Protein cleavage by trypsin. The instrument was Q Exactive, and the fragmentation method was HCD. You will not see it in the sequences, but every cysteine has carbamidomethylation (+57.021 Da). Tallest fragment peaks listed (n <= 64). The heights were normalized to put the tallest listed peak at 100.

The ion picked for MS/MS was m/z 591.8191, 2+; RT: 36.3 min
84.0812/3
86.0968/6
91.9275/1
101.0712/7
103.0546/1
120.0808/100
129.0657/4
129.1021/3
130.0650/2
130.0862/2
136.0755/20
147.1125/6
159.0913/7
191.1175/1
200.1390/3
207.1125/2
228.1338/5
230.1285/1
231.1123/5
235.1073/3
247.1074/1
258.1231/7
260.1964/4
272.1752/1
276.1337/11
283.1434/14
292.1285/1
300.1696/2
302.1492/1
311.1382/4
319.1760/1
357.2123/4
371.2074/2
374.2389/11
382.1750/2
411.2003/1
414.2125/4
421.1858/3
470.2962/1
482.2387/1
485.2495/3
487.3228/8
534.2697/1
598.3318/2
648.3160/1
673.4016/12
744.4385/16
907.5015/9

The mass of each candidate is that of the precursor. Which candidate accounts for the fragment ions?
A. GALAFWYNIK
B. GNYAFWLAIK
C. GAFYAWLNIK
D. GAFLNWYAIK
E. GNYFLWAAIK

Answer: C
Matched b and y ions by option: 4 for A, 2 for B, 9 for C, 5 for D and 2 for E.

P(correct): 99%
Peak identities:
immonium K-NH3: 84.0812
immonium L/I: 86.0968
a2: 101.0712
immonium F: 120.0808
b2: 129.0657
y1-H2O: 129.1021
y1-NH3: 130.0862
immonium Y: 136.0755
y1: 147.1125
immonium W: 159.0913
int. LN-CO: 200.1390
int. YA-CO: 207.1125
int. LN: 228.1338
int. YA: 235.1073
b3-H2O: 258.1231
y2: 260.1964
int. WL-CO: 272.1752
b3: 276.1337
int. FY-CO: 283.1434
int. WL: 300.1696
int. FY: 311.1382
y3-NH3: 357.2123
int. AWL: 371.2074
y3: 374.2389
int. AFY: 382.1750
int. WLN: 414.2125
b4-H2O: 421.1858
y4-NH3: 470.2962
int. AWLN: 485.2495
y4: 487.3228
int. YAWL: 534.2697
y5: 673.4016
y6: 744.4385
y7: 907.5015